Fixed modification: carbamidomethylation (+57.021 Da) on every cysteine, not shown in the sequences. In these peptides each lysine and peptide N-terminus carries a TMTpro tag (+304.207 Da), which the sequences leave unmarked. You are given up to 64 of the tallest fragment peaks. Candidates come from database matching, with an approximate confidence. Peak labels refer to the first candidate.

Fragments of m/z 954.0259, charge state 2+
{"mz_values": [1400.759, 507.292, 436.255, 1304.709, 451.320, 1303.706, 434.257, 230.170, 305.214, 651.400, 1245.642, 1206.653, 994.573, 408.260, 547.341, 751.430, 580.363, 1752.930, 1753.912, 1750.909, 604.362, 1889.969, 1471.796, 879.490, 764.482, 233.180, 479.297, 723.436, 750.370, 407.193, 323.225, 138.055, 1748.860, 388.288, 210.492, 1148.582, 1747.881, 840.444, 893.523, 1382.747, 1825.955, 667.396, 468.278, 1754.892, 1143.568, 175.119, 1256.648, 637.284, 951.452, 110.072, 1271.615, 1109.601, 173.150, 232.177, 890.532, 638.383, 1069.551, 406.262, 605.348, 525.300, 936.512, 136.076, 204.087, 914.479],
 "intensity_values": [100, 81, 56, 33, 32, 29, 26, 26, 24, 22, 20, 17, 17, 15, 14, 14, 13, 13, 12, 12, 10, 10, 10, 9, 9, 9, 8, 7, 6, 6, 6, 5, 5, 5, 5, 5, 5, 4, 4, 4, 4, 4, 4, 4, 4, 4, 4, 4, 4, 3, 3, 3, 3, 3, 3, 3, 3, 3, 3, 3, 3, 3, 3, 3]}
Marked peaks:
451.320: y1
580.363: y2
651.400: y3
764.482: y4
893.523: y5
994.573: y6
1109.601: y7
1206.653: y8
1303.706: y9
1400.759: y10
1471.796: y11
436.255: b1
507.292: b2
1143.568: b8
1256.648: b9
1382.747: y10-H2O
408.260: a1
479.297: a2
407.193: int PPPD
637.284: int PPPDTE
305.214: cleaved tag
1304.709: y9 M+1
Likeliest peptide: MAPPPDTEIAEK
Confidence: very high
Chemical formula: C72[13C]14H141N15[15N]4O26S; Calculated monoisotopic mass: 1906.0367 Da; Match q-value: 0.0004; Source protein: Protein ERGIC-53 (LMAN1, A0A9F2QVW3); Location: 281-292; Species: Python bivittatus; Stretches of unproven order: none

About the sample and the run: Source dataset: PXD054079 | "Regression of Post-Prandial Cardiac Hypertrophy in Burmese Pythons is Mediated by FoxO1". Source species: Python bivittatus. Conditions of this sample: material: heart ventricle tissue; mixed: pooled feeding timepoints (TMT multiplex). Proteins were digested with trypsin. Analysis was carried out on Q Exactive HF-X. Charge deconvolution was applied to those fragments whose charge was readable.